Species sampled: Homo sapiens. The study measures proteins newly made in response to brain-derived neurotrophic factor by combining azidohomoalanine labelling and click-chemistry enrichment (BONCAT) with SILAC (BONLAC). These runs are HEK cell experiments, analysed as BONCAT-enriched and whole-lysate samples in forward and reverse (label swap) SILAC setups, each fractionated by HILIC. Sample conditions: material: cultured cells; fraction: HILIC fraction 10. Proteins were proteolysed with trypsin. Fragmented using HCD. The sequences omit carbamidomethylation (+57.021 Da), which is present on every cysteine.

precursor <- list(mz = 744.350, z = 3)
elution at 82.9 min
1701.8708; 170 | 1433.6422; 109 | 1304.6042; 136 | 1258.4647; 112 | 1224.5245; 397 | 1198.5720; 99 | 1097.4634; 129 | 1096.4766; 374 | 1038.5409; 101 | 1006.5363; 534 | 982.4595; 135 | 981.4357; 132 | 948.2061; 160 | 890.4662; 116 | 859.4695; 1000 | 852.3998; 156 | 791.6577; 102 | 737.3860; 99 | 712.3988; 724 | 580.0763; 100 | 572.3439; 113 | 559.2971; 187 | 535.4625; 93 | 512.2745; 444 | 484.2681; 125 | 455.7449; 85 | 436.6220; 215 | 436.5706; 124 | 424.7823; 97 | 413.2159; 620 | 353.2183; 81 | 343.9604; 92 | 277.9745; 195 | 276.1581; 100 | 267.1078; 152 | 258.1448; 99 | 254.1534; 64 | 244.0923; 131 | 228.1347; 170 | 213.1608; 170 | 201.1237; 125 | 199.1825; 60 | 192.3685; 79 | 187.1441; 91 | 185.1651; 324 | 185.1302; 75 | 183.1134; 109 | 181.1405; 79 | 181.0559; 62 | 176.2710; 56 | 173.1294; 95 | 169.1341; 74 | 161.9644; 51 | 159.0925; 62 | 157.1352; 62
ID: LNFHPDQEDQFFSLVHEK isolated at M+1
Estimated confidence: low
Could also be: LNFHPDQEDQ[Deamidated]FFSLVHEK, very low
Taxon: Homo sapiens
Observed mass: 2230.028 Da (M+1 peak)
Ion assignments, taking the likeliest candidate: 276.1581 -> y2 | 413.2159 -> y3 | 512.2745 -> y4 | 712.3988 -> y6 | 859.4695 -> y7 | 1006.5363 -> y8 | 228.1347 -> b2 | 852.3998 -> b7 | 981.4357 -> b8 | 1096.4766 -> b9 | 1224.5245 -> b10 | 258.1448 -> y2-18 | 559.2971 -> y9-17^2 | 173.1294 -> internal SL-28 | 183.1134 -> internal SL-18 | 185.1651 -> internal LV-28 | 201.1237 -> internal SL | 213.1608 -> internal LV | 244.0923 -> internal DQ | 267.1078 -> internal HE